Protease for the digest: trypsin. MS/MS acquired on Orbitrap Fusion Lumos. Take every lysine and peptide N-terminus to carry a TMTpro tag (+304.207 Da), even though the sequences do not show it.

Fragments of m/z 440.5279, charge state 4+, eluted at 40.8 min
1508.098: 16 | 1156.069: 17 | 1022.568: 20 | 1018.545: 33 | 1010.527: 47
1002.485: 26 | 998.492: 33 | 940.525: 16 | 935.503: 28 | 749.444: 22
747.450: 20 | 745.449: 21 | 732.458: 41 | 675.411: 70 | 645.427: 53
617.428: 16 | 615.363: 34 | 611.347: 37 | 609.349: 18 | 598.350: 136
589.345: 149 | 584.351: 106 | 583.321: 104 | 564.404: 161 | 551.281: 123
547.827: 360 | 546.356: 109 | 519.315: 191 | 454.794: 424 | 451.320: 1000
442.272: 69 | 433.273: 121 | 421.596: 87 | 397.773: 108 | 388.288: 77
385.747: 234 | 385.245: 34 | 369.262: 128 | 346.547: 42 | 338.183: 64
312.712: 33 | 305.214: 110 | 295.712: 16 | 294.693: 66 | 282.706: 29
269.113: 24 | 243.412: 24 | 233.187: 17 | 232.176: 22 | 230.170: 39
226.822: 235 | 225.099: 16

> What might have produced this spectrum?
KGNEGTIK
Conf.: near certain

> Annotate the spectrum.
451.32 (y1 +K), 564.40 (y2 +I), 282.71 (y2^2), 369.26 (b1^2 +K), 397.77 (b2^2 +G), 454.79 (b3^2 +N), 519.32 (b4^2 +E), 547.83 (b5^2 +G), 598.35 (b6^2 +T), 589.35 (b6-H2O^2), 305.21 (cleaved tag)

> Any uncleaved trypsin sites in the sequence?
Cleavage was missed after K1, for a total of 1.